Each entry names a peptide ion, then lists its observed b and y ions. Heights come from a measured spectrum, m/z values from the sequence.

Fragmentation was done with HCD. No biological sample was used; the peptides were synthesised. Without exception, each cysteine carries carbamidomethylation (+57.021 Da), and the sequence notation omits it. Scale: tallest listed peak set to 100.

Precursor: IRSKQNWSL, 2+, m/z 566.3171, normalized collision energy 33
132.102 20 y1
219.134 42 y2
270.192 23 b2
307.193 5 b5²⁺
357.224 9 b3
364.214 17 b6²⁺
405.213 10 y3
457.254 56 b7²⁺
485.319 33 b4
500.770 45 b8²⁺
509.775 75 y8²⁺
613.378 43 b5
727.421 100 b6
913.500 25 b7
1018.543 12 y8

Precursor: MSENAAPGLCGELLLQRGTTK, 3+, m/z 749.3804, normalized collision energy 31
147.113 5 y1
219.080 5 b2
248.160 3 y2
348.122 2 b3
406.230 2 y4
462.165 1 b4
515.324 1 y9²⁺
533.202 5 b5
562.331 3 y5
604.240 1 b6
608.356 1 y11²⁺
688.372 7 y12²⁺
690.389 7 y6
744.914 4 y13²⁺
773.424 7 y14²⁺
803.473 10 y7
821.951 100 y15²⁺
857.469 24 y16²⁺
892.988 5 y17²⁺
916.557 7 y8
950.009 4 y18²⁺
1014.531 2 y19²⁺
1029.641 6 y9
1058.047 2 y20²⁺
1158.684 2 y10
1215.706 7 y11
1375.736 8 y12
1545.842 2 y14
1642.895 5 y15

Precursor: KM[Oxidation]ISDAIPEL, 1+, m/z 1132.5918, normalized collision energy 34
276.138 17 b2
358.197 30 y3
389.222 21 b3
471.281 4 y4
476.254 11 b4
591.281 31 b5
662.318 69 b6
775.402 100 b7
1001.497 4 b9

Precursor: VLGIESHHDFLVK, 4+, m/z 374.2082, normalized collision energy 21
147.113 11 y1
180.136 1 y3²⁺
213.160 13 b2
246.181 7 y2
270.181 2 b3
328.175 4 y8³⁺
330.166 1 b9³⁺
359.265 4 y3
371.189 1 y9³⁺
379.189 1 b10³⁺
379.713 4 y6²⁺
383.265 1 b4
408.884 10 y10³⁺
427.891 54 y11³⁺
437.233 1 b8²⁺
448.243 10 y7²⁺
465.586 49 y12³⁺
491.759 25 y8²⁺
494.746 3 b9²⁺
506.334 6 y4
556.280 100 y9²⁺
568.280 6 b10²⁺
612.822 24 y10²⁺
621.361 4 y5
624.822 1 b11²⁺
641.333 92 y11²⁺
758.420 8 y6
895.478 1 y7
982.510 1 y8
1111.553 1 y9
1135.553 1 b10

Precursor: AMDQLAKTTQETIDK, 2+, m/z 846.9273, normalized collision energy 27
147.113 37 y1
203.085 17 b2
262.140 57 y2
375.224 21 y3
446.170 23 b4
476.271 33 y4
559.254 43 b5
630.292 30 b6
688.375 69 y12²⁺
733.373 12 y6
745.888 76 y13²⁺
811.409 19 y14²⁺
834.420 19 y7
859.434 22 b8
935.468 79 y8
1063.563 71 y9
1134.600 100 y10
1217.583 22 b11
1247.684 37 y11
1318.631 16 b12
1431.715 21 b13
1546.742 32 b14

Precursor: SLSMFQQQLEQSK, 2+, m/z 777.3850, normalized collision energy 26
147.113 15 y1
201.123 43 b2
234.145 38 y2
288.155 62 b3
362.203 36 y3
419.196 12 b4
491.246 56 y4
494.757 5 y8²⁺
566.264 13 b5
568.291 32 y9²⁺
604.330 40 y5
633.811 16 y10²⁺
677.327 35 y11²⁺
694.323 10 b6
732.389 45 y6
733.869 3 y12²⁺
822.381 10 b7
860.447 73 y7
950.440 9 b8
988.506 88 y8
1063.524 8 b9
1135.574 100 y9
1192.567 5 b10
1266.615 25 y10
1320.625 3 b11
1353.647 42 y11
1407.657 4 b12

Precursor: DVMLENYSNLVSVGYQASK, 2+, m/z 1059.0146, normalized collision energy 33
147.113 19 y1
215.103 44 b2
234.145 6 y2
305.182 20 y3
346.143 63 b3
433.241 25 y4
459.227 19 b4
588.270 14 b5
596.304 5 y5
653.325 95 y6
752.394 25 y7
839.426 100 y8
865.376 13 b7
938.494 46 y9
1051.578 19 y10
1165.621 22 y11
1252.653 37 y12
1415.717 14 y13
1529.759 7 y14

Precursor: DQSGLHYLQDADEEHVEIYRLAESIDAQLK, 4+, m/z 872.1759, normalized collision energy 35
147.113 95 y1
230.150 3 y4²⁺
244.093 100 b2
260.197 98 y2
331.125 10 b3
388.146 22 b4
388.255 14 y3
459.293 93 y4
501.230 16 b5
521.751 5 b9²⁺
574.320 20 y5
579.265 9 b10²⁺
614.783 3 b11²⁺
622.354 5 y11²⁺
629.011 48 y16³⁺
638.289 60 b6
672.025 10 y17³⁺
687.404 6 y6
703.886 11 y12²⁺
715.039 11 y18³⁺
748.334 5 b19³⁺
753.381 6 y19³⁺
760.428 20 y13²⁺
774.436 23 y7
777.061 19 y20³⁺
801.339 38 b14²⁺
801.353 38 b7
815.403 7 y21³⁺
824.949 68 y14²⁺
858.089 4 y22³⁺
861.742 5 b22³⁺
869.869 27 b15²⁺
874.483 60 y15²⁺
895.784 12 y23³⁺
903.478 10 y8
914.437 41 b8
919.403 11 b16²⁺
933.767 7 b24³⁺
943.013 31 y16²⁺
950.138 10 y24³⁺
971.461 8 b25³⁺
974.515 11 y9
983.924 8 b17²⁺
995.824 24 y25³⁺
1007.534 16 y17²⁺
1009.804 39 b26³⁺
1033.483 14 b27³⁺
1040.466 7 b18²⁺
1042.495 16 b9
1072.055 13 y18²⁺
1076.169 9 b28³⁺
1081.537 7 y28³⁺
1087.599 5 y10
1129.569 12 y19²⁺
1157.522 25 b10
1165.087 14 y20²⁺
1222.601 12 y21²⁺
1228.559 8 b11
1286.630 8 y22²⁺
1343.172 10 y23²⁺
1424.704 5 y24²⁺
1472.629 11 b13
1601.671 18 b14

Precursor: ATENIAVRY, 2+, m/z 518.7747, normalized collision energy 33
173.092 24 b2
182.081 5 y1
302.135 2 b3
338.182 24 y2
368.211 1 y6²⁺
416.178 9 b4
432.732 1 y7²⁺
437.251 26 y3
483.256 2 y8²⁺
508.288 100 y4
529.262 5 b5
600.299 1 b6
621.372 27 y5
699.367 1 b7
735.415 44 y6
855.468 1 b8
864.457 33 y7
965.505 3 y8

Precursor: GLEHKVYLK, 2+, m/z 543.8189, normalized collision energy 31
147.113 100 y1
171.113 50 b2
260.197 49 y2
300.155 4 b3
394.245 85 y6²⁺
414.224 13 b7²⁺
423.260 33 y3
437.214 32 b4
458.766 37 y7²⁺
470.766 15 b8²⁺
515.308 14 y8²⁺
522.329 35 y4
565.309 35 b5
650.424 54 y5
664.378 41 b6
787.482 65 y6
827.441 60 b7
916.525 43 y7
940.525 70 b8